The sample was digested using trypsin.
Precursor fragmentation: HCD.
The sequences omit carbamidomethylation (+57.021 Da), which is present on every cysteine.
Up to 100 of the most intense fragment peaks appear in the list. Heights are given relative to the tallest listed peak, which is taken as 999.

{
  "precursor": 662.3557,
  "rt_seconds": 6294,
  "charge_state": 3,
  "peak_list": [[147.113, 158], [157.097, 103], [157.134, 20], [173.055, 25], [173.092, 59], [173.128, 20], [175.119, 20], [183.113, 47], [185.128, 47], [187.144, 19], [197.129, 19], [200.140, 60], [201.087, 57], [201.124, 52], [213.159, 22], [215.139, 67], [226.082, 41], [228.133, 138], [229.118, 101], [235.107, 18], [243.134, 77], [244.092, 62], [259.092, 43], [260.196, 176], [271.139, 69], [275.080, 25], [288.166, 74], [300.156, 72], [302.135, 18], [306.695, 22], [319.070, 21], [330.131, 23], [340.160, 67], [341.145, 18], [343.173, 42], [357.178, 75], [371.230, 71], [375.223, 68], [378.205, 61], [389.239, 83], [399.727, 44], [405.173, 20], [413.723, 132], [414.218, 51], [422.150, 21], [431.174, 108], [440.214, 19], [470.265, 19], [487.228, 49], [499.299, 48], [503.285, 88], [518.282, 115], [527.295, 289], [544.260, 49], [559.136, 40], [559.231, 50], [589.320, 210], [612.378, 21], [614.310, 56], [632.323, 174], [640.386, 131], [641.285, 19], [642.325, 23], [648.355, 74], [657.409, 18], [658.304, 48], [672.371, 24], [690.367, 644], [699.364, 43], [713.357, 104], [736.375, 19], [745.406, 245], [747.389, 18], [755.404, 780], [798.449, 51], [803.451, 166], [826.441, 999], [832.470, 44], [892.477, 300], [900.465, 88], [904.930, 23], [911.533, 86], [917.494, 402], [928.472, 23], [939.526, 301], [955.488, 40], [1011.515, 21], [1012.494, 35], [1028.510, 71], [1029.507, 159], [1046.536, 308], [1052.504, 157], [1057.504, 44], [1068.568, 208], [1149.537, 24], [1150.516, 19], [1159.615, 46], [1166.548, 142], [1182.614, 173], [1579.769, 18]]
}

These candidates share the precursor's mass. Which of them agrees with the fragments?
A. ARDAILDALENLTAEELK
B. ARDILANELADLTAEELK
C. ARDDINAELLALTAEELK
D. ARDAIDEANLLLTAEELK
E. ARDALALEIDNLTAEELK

Final answer: A, ARDAILDALENLTAEELK.

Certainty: near certain
Interpreted peaks:
* 147.113 = y1
* 157.134 = int. AI-CO
* 173.092 = int. TA
* 185.128 = int. AI
* 187.144 = int. LT-CO
* 197.129 = int. LT-H2O
* 200.140 = int. NL-CO
* 201.087 = int. AE
* 201.124 = int. LD-CO
* 215.139 = int. LT
* 226.082 = int. EN-H2O
* 228.133 = int. NL
* 229.118 = int. LD
* 243.134 = int. LE
* 244.092 = int. EN
* 259.092 = int. EE
* 260.196 = y2
* 300.156 = int. DAI
* 302.135 = int. TAE
* 330.131 = int. AEE
* 343.173 = b3
* 357.178 = int. LEN
* 371.230 = y3-H2O
* 378.205 = b7²⁺
* 389.239 = y3
* 413.723 = b8²⁺
* 431.174 = int. TAEE
* 470.265 = b9²⁺
* 499.299 = a5
* 518.282 = y4
* 527.295 = b5
* 589.320 = y5
* 648.355 = b12²⁺
* 690.367 = y6
* 755.404 = b7
* 798.449 = a8
* 803.451 = y7
* 826.441 = b8
* 900.465 = y8-NH3
* 911.533 = a9
* 917.494 = y8
* 939.526 = b9
* 1029.507 = y9-NH3
* 1046.536 = y9
* 1068.568 = b10
* 1159.615 = y10
* 1182.614 = b11